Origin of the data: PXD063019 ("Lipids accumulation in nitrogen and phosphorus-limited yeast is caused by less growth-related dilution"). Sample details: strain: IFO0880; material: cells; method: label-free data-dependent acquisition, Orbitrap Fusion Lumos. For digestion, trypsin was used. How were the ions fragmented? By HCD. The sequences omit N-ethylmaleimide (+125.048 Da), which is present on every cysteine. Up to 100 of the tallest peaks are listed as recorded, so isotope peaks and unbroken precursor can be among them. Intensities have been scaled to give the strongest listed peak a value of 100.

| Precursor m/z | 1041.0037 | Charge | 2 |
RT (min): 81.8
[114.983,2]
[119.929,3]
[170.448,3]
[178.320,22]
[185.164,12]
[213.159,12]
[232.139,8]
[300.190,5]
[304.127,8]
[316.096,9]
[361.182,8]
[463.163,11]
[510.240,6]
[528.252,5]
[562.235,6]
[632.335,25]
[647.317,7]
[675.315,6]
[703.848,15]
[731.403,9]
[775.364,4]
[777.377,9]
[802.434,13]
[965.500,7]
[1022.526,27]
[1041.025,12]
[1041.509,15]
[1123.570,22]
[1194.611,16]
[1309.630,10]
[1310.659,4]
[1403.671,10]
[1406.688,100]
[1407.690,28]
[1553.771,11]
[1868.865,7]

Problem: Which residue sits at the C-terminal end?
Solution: Arginine (R).

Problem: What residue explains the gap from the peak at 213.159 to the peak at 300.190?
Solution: The peaks are 87.031 apart, matching serine (S) with residue mass 87.032.

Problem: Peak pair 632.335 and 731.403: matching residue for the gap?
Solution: Delta = 99.068; match: valine (V) (residue mass 99.068).

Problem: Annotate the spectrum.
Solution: 1406.688 [y14], 1407.690 [y14 isotope], 1022.526 [y10], 632.335 [y6], 1123.570 [y11], 1194.611 [y12], 703.848 [y14²⁺], 802.434 [y8], 185.164 [a2], 213.159 [b2], 1553.771 [y15], 463.163 [internal SCF], 1309.630 [y13], 316.096 [internal SC], 731.403 [y7], 777.377 [y15²⁺], 232.139 [y2], 361.182 [y3], 647.317 [a5], 965.500 [y9], 1868.865 [y17], 675.315 [b5], 510.240 [b4-H2O], 300.190 [b3], 528.252 [b4]

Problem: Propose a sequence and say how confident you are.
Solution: VISCFPDATGYAVGTIEGR, almost certain, 99%

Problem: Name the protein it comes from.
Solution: PolyA+ RNA export (AAT19DRAFT_8720, A0A2T0AI38, Rhodotorula toruloides), residues 257 to 275; it is shared, with other genes numbering 3.

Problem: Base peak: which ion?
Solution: The peak at m/z 1406.688 belongs to y14, i.e. the last 14 residues (PDATGYAVGTIEGR), charge 1+.